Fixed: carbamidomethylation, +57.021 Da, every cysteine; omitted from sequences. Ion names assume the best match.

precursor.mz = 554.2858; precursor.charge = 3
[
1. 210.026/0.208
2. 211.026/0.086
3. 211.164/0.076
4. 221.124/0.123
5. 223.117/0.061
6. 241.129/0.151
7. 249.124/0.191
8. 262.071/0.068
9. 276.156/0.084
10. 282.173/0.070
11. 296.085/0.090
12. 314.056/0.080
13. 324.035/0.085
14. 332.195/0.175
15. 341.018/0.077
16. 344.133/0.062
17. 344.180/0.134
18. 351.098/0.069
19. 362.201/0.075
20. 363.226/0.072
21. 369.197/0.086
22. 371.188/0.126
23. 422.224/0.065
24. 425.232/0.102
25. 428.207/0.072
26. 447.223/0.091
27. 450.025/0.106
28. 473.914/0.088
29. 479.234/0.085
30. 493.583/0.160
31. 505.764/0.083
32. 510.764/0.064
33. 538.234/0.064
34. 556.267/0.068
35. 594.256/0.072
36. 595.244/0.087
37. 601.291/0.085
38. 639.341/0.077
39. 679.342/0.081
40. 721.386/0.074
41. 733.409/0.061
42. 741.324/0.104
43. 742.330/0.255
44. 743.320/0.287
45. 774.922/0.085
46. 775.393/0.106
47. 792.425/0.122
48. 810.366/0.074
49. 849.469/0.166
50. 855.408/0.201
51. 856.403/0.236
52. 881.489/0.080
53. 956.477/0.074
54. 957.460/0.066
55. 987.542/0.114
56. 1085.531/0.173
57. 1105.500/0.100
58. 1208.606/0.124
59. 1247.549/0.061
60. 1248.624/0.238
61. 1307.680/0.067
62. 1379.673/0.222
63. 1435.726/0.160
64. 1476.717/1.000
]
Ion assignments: 276.16 -> y2 +EK, 639.34 -> y5 +SLY, 849.47 -> y7 +PL, 425.23 -> y7++, 1248.62 -> y10 +FDH, 1379.67 -> y11 +M, 1476.72 -> y12 +P
Peptide candidates:
#1 IAPMFDHPLSLYEK: probable
Formula: C78H117N17O21S | Monoisotopic mass: 1659.8331 Da | Matched intensity: 24% | Bond coverage: 6 of 13 | Protein: Cytochrome B pre-mRNA-processing protein 2 (CBP2, P03874) | Measured neutral mass: 1659.836 Da | Order taken from the database: I1-A2, F5-H7, P8-L9, S10-Y12, E13-K14

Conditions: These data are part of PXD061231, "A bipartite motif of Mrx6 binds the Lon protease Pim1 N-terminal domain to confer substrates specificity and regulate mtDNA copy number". Source species: Saccharomyces cerevisiae. Sample conditions: material: mitochondria. Proteolytic enzyme: trypsin. Acquisition instrument: impact II. The software merged each recognised isotope cluster into one peak at charge 1.